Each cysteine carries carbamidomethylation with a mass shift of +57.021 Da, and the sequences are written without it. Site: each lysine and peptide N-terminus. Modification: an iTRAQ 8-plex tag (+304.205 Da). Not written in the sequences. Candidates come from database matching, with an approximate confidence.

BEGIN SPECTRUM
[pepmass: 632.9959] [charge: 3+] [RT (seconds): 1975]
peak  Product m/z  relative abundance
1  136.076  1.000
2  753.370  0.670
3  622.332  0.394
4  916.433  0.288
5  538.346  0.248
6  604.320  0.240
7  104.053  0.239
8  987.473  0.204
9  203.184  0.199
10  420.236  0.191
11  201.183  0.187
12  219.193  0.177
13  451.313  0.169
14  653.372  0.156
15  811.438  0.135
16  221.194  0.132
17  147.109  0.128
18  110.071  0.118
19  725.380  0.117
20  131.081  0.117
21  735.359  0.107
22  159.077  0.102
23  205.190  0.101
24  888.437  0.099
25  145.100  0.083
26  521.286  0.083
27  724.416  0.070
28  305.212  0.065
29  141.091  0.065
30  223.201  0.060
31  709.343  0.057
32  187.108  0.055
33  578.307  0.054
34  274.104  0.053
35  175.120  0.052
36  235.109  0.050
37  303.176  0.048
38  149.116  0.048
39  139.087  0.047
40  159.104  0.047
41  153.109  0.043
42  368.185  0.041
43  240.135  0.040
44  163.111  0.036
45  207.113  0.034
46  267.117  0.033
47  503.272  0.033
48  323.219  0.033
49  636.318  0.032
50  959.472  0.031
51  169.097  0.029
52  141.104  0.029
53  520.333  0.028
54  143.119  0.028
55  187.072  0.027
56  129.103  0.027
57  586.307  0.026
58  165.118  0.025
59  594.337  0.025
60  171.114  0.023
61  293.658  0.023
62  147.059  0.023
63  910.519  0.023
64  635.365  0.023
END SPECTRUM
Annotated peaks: 451.313 (y1 +K); 538.346 (y2 +S); 653.372 (y3 +D); 724.416 (y4 +A); 811.438 (y5 +S); 910.519 (y6 +V); 420.236 (b1 +D); 521.286 (b2 +T); 622.332 (b3 +T); 753.370 (b4 +M); 916.433 (b5 +Y); 987.473 (b6 +A); 520.333 (y2-H2O); 635.365 (y3-H2O); 503.272 (b2-H2O); 604.320 (b3-H2O); 735.359 (b4-H2O); 594.337 (a3); 725.380 (a4); 888.437 (a5); 959.472 (a6); 131.081 (internal SA-CO); 159.077 (internal SA); 169.097 (internal VS-H2O); 187.072 (internal AD); 187.108 (internal VS); 104.053 (M immonium); 136.076 (Y immonium); 305.212 (tag ion)
Best match: DTTMYAVSADSK - near certain, 99%
Mass error: -5.3 ppm | Matched intensity: 69% | Bonds covered: 11 of 11 | Order taken from the database: none

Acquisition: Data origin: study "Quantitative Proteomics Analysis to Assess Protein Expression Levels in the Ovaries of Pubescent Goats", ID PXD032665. The sample is from Capra hircus. Experimental condition: strain: Anhui white goat; material: ovary; itraq mix: prepubertal and pubertal ovaries. The sample was digested using trypsin. Instrument: Q Exactive HF.